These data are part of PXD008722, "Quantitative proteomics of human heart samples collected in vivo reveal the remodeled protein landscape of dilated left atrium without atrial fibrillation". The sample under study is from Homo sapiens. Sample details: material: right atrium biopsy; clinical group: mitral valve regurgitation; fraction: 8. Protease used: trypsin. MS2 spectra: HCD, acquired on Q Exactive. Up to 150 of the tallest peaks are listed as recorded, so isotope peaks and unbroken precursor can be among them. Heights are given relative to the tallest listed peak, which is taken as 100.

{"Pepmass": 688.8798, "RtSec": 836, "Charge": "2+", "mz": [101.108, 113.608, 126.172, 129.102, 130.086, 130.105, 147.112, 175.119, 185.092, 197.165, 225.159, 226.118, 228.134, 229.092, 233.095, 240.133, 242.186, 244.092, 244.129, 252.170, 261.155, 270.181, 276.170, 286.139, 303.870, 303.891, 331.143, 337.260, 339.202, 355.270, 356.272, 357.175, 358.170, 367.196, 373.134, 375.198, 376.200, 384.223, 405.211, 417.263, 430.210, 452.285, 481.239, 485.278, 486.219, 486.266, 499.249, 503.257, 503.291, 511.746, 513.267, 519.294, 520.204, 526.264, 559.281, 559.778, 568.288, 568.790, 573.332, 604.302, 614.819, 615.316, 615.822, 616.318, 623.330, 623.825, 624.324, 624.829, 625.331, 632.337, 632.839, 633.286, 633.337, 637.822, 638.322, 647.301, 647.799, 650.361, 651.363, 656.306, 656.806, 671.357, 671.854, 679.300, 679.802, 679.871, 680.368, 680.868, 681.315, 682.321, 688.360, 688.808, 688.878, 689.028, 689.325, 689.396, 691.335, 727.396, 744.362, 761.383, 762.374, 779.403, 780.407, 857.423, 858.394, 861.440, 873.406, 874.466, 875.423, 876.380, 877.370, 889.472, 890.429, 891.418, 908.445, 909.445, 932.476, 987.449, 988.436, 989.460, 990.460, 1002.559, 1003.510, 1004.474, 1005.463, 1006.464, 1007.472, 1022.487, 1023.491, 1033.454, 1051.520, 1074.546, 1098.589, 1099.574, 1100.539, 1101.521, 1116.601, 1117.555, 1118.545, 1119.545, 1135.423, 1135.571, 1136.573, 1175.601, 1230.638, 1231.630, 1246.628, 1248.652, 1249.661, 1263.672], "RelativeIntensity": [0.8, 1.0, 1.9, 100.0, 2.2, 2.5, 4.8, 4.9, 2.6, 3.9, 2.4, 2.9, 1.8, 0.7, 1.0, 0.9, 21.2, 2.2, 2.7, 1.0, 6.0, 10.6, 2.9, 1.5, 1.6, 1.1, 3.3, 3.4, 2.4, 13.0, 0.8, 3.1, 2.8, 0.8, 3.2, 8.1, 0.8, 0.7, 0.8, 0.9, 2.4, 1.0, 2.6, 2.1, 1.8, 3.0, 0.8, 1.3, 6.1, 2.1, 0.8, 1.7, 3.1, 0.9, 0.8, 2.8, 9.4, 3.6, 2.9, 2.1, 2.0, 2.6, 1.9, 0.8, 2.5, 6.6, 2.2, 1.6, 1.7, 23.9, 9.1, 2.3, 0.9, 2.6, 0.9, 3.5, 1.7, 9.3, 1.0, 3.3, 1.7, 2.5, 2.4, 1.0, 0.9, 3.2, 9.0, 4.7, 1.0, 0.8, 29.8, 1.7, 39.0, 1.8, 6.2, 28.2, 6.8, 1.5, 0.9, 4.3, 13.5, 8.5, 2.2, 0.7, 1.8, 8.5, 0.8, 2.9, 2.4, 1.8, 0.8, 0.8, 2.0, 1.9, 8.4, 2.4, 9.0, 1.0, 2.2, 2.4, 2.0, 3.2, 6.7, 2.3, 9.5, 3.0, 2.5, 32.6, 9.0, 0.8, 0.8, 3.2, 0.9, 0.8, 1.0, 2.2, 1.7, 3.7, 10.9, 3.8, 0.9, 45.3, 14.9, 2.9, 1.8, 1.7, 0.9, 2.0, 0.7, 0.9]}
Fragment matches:
147.112: y1 +K
261.155: y2 +N
375.198: y3 +N
503.291: y4 +K
650.361: y5 +F
779.403: y6 +E
908.445: y7 +E
1022.487: y8 +N
511.746: y8 2+
1135.571: y9 +I
568.288: y9 2+
1263.672: y10 +K
632.337: y10 2+
242.186: b2 +IK
355.270: b3 +I
727.396: b6 +NEE
874.466: b7 +F
1002.559: b8 +K
1116.601: b9 +N
1230.638: b10 +N
129.102: y1-H2O
130.086: y1-NH3
244.129: y2-NH3
358.170: y3-NH3
486.266: y4-NH3
762.374: y6-NH3
890.429: y7-H2O
891.418: y7-NH3
1004.474: y8-H2O
1005.463: y8-NH3
1117.555: y9-H2O
1118.545: y9-NH3
559.281: y9-H2O 2+
559.778: y9-NH3 2+
623.330: y10-H2O 2+
623.825: y10-NH3 2+
225.159: b2-NH3
337.260: b3-H2O
452.285: b4-NH3
1098.589: b9-H2O
1099.574: b9-NH3
679.871: prec-H2O 2+
680.368: prec-NH3 2+
688.878: prec 2+
228.134: IN internal
229.092: NN internal
244.092: NE internal
276.170: FK internal
357.175: INE internal
373.134: NEE internal
405.211: EFK internal
486.219: INEE internal
520.204: NEEF internal
101.108: K immonium
130.105: y1-H2O isotope
356.272: b3 isotope
376.200: y3 isotope
568.790: y9 2+ isotope
624.324: y10-NH3 2+ isotope
624.829: y10-NH3 2+ 2nd isotope
625.331: y10-NH3 2+ 3rd isotope
632.839: y10 2+ isotope
633.337: y10 2+ 2nd isotope
651.363: y5 isotope
680.868: prec-NH3 2+ isotope
780.407: y6 isotope
909.445: y7 isotope
1006.464: y8-NH3 isotope
1007.472: y8-NH3 2nd isotope
1023.491: y8 isotope
1119.545: y9-NH3 isotope
1136.573: y9 isotope
Match: IKINEEFKNNK
How sure: 0.99
Modifications: none | Elemental formula: C61H101N17O19 | Monoisotopic mass: 1375.7460 Da | Mass error: -0.7 ppm | Matched intensity: 69% | Bond coverage: 10 of 10 | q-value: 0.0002 | Protein: Complex III assembly factor LYRM7 (LYRM7, Q5U5X0) | Residues: 34-44 | Organism: Homo sapiens | Precursor neutral mass: 1375.745 Da | Stretches of unproven order: none